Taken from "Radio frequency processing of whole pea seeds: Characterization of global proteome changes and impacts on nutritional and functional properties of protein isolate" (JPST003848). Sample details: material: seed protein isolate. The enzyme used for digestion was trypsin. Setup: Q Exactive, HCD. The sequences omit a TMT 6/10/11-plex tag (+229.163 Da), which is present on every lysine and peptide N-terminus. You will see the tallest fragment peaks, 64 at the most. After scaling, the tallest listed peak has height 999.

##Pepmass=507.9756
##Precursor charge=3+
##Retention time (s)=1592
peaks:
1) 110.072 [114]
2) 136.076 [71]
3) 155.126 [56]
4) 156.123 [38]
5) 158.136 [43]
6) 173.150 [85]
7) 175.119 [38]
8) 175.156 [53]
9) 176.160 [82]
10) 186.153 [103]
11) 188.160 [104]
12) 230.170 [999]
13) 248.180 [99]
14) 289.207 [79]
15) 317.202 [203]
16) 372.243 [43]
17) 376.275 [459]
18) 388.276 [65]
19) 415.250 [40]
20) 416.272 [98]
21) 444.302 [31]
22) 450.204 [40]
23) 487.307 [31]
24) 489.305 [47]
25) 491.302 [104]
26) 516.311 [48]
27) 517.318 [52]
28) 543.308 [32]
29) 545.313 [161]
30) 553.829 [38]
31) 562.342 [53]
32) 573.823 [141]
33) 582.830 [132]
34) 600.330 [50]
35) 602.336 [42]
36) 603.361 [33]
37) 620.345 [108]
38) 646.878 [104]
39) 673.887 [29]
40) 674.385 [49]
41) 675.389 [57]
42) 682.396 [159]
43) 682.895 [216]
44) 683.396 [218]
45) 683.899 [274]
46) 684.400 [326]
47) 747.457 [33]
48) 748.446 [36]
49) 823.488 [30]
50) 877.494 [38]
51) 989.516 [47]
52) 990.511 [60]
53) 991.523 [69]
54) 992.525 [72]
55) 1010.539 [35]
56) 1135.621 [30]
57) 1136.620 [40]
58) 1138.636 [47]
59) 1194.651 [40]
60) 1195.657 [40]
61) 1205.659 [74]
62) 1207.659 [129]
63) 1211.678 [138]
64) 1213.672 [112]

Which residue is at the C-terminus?
The residue is lysine (K).

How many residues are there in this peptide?
The peptide is 7 residues long.

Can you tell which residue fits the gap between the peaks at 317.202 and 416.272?
Measured gap 99.070 versus residue mass 99.068: a match to valine (V).

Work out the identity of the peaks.
y1 +K at 376.275, y2 +D at 491.302, y3 +E at 620.345, y4(2+) +K at 489.305, y5(2+) +E at 553.829, y6(2+) +V at 603.361, b1 +S at 317.202, b2 +V at 416.272, b3 +E at 545.313, b5(2+) +KE at 516.311, b6(2+) +D at 573.823, y3-H2O at 602.336, a1 at 289.207, a2 at 388.276, a3 at 517.318, whole tag at 230.170

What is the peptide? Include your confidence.
SVEKEDK, probability 99%